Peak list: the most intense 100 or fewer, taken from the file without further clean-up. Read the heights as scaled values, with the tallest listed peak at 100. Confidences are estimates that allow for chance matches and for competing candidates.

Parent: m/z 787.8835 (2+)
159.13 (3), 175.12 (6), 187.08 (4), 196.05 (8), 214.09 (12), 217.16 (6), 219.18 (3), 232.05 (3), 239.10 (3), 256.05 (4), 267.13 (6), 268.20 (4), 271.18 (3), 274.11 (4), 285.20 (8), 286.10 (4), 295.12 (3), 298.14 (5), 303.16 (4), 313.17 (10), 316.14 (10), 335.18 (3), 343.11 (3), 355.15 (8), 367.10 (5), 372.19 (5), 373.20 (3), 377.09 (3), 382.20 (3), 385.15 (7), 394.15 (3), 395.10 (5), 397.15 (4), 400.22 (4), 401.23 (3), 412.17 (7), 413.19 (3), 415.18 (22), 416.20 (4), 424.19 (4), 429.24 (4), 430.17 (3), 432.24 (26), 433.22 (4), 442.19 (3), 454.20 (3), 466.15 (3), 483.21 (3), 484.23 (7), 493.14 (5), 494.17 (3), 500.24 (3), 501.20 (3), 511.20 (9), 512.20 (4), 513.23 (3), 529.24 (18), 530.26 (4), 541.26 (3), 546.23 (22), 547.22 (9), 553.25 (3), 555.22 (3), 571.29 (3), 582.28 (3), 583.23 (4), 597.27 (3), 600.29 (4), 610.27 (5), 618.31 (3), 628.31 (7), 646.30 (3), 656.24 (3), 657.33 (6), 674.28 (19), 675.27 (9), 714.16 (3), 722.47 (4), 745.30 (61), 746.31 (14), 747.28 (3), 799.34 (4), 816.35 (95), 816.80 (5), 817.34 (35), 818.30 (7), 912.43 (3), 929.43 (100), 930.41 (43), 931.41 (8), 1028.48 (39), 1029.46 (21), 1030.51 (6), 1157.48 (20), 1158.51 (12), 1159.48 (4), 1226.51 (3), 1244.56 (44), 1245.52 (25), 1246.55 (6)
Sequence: GSSVSEVIAAQNPC(+57.02)R
How sure: high, 99%
Alternative assignments: none in contention
Mods: carbamidomethylation on C14; Calculated monoisotopic mass: 1573.7519 Da; Precursor mass error: +0.4 ppm; Cleavages seen: 12 of 14; Neutral mass: 1573.752 Da; Residues whose order the peaks leave open: G1-S3
Peaks accounted for: y8 at 929.43 | y7 at 816.35 | y6 at 745.30 | y11 at 1244.56 | y8 M+1 at 930.41 | y9 at 1028.48 | y3 at 432.24 | y11 M+1 at 1245.52 | y3-NH3 at 415.18 | y4 at 546.23 | y10 at 1157.48 | y5 at 674.28 | b6-H2O at 529.24 | y6 M+1 at 746.31 | b3-H2O at 214.09 | y10 M+1 at 1158.51 | b4-H2O at 313.17 | y5 M+1 at 675.27 | b6 at 547.22 | b7-H2O at 628.31 | y5-NH3 at 657.33 | y1 at 175.12 | y3 M+1 at 433.22 | y7-NH3 at 799.34 | y3-NH3 M+1 at 416.20 | b6-H2O M+1 at 530.26 | b5-H2O at 400.22 | a4 at 303.16 | y8-NH3 at 912.43 | y5-H2O at 656.24 | a7 at 618.31 | b3 at 232.05 | y2 at 335.18 | b7 at 646.30

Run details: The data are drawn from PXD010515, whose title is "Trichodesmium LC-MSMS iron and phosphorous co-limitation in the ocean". In terms of species, the sample is from Trichodesmium erythraeum IMS101. Recorded for this sample: strain: IMS101. The peptides come from proteins digested with trypsin. The data come from Orbitrap Fusion. The fragment scans are low resolution (about ±0.5 m/z).